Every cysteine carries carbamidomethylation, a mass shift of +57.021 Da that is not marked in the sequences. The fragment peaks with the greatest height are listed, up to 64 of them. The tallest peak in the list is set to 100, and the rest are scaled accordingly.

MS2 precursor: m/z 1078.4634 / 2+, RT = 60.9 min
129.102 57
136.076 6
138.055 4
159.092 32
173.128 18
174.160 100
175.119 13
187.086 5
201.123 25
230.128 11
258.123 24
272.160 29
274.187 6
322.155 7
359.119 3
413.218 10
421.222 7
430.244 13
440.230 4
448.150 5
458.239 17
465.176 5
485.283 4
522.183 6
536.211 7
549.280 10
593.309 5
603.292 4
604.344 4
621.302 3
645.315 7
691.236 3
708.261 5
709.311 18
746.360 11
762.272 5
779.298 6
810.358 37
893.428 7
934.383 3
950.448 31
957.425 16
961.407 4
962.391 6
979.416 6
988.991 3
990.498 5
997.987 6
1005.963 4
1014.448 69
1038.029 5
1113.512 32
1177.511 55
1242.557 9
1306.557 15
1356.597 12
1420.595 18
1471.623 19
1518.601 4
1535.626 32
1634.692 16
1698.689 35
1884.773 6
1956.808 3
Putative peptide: TVAWYDNEYGFTCQM[Oxidation]VR
Estimated probability: 0.99
Modifications: oxidation on M15 | Elemental formula: C95H134N24O30S2 | Monoisotopic mass: 2154.9139 Da | Mass error: -0.8 ppm | Protein: Glyceraldehyde-3-phosphate dehydrogenase (gap, A0A241RMA5) | Residues the ladder does not order: T1-V2
Ions assigned:
175.119 y1
274.187 y2
421.222 y3
549.280 y4
709.311 y5
810.358 y6
957.425 y7
1014.448 y8
1177.511 y9
1306.557 y10
1420.595 y11
1535.626 y12
1698.689 y13
1884.773 y14
201.123 b2
272.160 b3
458.239 b4
621.302 b5
979.416 b8
485.283 y4-CH4SO
645.315 y5-CH4SO
746.360 y6-CH4SO
893.428 y7-CH4SO
950.448 y8-CH4SO
1113.512 y9-CH4SO
1242.557 y10-CH4SO
1356.597 y11-CH4SO
1471.623 y12-CH4SO
1518.601 y12-NH3
1634.692 y13-CH4SO
440.230 b4-H2O
603.292 b5-H2O
961.407 b8-H2O
962.391 b8-NH3
173.128 a2
430.244 a4
593.309 a5
230.128 AW-CO internal
258.123 AW internal
359.119 DNE internal
465.176 WYD internal
522.183 YDNE internal
536.211 AWYD internal
136.076 imm Y
159.092 imm W

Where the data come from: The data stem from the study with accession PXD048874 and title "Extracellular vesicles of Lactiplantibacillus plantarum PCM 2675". The sample: organism: Lactiplantibacillus plantarum; strain: PCM 2675; material: extracellular vesicles; medium: MRS agar. The proteins underwent trypsin digestion. MS instrument: Q Exactive HF.